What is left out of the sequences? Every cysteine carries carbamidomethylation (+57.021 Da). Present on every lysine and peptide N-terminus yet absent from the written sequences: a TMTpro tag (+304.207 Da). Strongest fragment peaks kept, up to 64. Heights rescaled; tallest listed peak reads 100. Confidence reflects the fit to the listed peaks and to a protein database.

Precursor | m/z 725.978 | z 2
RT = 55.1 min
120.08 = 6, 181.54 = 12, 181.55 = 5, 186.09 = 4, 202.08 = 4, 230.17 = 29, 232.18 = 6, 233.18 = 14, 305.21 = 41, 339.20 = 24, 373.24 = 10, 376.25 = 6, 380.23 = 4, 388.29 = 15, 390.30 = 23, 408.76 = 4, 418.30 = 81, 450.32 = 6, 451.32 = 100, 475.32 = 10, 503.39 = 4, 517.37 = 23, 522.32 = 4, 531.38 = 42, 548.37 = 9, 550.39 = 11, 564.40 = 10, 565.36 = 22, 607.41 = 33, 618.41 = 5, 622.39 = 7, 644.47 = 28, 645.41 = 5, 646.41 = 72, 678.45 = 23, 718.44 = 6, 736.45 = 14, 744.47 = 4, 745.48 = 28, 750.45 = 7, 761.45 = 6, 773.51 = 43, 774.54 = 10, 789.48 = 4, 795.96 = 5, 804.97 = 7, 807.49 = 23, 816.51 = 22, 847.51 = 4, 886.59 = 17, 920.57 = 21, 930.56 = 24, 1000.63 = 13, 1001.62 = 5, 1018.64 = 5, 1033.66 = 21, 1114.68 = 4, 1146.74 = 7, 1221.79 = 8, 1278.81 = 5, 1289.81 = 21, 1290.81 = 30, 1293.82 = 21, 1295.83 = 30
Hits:
  LLLELNK | 0.75
  IILELNK | 0.10
  LLLEINK | 0.10
I/L variants: identical fragment masses.
Observed mass: 1449.941 Da
Matched peaks (best match): 451.32 [y1+]; 565.36 [y2+]; 678.45 [y3+]; 807.49 [y4+]; 920.57 [y5+]; 1033.66 [y6+]; 418.30 [b1+]; 531.38 [b2+]; 644.47 [b3+]; 773.51 [b4+]; 886.59 [b5+]; 1000.63 [b6+]; 789.48 [y4-H2O+]; 390.30 [a1+]; 503.39 [a2+]; 305.21 [tag ion]

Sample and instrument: Source organism: Mus musculus. Recorded for this sample: material: cerebellum; tmt mix: wild type and Fmr1 knockout. Proteins were subjected to digestion with trypsin. Spectra were recorded on Orbitrap Eclipse using HCD fragmentation.